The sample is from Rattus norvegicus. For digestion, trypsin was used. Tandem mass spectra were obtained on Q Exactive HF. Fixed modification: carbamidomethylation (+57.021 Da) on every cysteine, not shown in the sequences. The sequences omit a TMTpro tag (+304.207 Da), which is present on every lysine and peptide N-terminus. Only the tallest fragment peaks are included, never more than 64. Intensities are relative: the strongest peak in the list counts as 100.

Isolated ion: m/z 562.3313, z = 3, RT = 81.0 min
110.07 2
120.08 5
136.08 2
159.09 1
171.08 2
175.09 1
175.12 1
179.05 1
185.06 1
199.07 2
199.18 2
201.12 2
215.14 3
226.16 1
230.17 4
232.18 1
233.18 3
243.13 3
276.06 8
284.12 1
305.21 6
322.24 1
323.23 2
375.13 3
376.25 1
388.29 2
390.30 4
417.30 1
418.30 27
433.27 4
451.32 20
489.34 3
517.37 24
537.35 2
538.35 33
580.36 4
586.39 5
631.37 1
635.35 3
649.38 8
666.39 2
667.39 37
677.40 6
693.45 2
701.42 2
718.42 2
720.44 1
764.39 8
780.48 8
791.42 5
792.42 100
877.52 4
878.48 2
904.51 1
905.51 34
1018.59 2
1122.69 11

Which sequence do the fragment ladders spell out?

The uncharged mass of the precursor at m/z 562.3313 (3+) is 1683.972 Da.

The y ladder begins at 19.018 (water plus a proton) and is read from the C-terminus:
y1 451.32: +432.30 = K(+304.21)
y2 538.35: +87.03 = S
y3 667.39: +129.04 = E
y4 780.48: +113.09 = L/I
Between the last y ion and the whole peptide (MH+): 904.50 = residues left unassigned

From a start of one proton (1.007), the b ions read from the N-terminal end:
b1 418.30: +417.29 = L/I with the terminal +304.21
b2 517.37: +99.07 = V
b3 677.40: +160.03 = C(+57.02)
b4 792.42: +115.02 = D
b5 905.51: +113.09 = L/I
b6 1018.59: +113.08 = L/I
The gap from the last b ion to the whole peptide (MH+, less water) is 648.38, which corresponds to residues left unassigned

The matching peptide is IVCDLIESK; 1683.973 Da is its calculated mass. Caveat: nothing in these steps tells L from I.

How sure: very high
Fragment matches:
- internal IE-CO, 215.14
- y1++, 226.16
- internal IE, 243.13
- internal CD, 276.06
- whole tag, 305.21
- internal VCD, 375.13
- a1, 390.30
- b1, 418.30
- y1, 451.32
- b2, 517.37
- y2, 538.35
- y3-H2O, 649.38
- y3, 667.39
- b3, 677.40
- y4, 780.48
- b4, 792.42
- b5, 905.51
- b6, 1018.59